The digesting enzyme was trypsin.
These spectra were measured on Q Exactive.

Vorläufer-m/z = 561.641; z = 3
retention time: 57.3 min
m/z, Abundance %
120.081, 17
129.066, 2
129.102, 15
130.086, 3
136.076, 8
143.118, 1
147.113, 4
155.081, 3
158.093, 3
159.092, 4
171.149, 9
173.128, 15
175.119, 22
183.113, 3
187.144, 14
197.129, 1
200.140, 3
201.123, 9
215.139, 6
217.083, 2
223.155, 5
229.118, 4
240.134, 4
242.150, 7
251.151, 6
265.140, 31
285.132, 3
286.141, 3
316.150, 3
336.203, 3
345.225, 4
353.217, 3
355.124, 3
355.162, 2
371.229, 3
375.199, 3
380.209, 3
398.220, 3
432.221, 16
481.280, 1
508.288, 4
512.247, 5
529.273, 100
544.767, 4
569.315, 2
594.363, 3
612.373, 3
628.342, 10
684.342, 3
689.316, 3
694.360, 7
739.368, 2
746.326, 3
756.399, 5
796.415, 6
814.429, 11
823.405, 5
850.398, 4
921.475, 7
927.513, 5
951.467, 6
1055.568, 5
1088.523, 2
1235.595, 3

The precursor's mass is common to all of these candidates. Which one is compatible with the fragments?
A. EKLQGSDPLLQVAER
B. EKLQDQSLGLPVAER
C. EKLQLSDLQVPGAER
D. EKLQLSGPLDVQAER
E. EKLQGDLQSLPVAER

Chosen: C (EKLQLSDLQVPGAER).

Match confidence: 0.99
Fragment assignments:
175.119: y1 +R
375.199: y3 +AE
432.221: y4 +G
529.273: y5 +P
265.140: y5^2+
628.342: y6 +V
756.399: y7 +Q
371.229: b3 +EKL
612.373: b5 +QL
814.429: b7 +SD
927.513: b8 +L
1055.568: b9 +Q
158.093: y1-NH3
512.247: y5-NH3
739.368: y7-NH3
240.134: b2-H2O
353.217: b3-H2O
481.280: b4-H2O
594.363: b5-H2O
796.415: b7-H2O
569.315: b10-NH3^2+
129.066: int GA
155.081: int PG
173.128: int LS-CO
183.113: int LS-H2O
197.129: int VP
201.123: int LS
229.118: int DL
242.150: int LQ
316.150: int LSD
355.162: int PGAE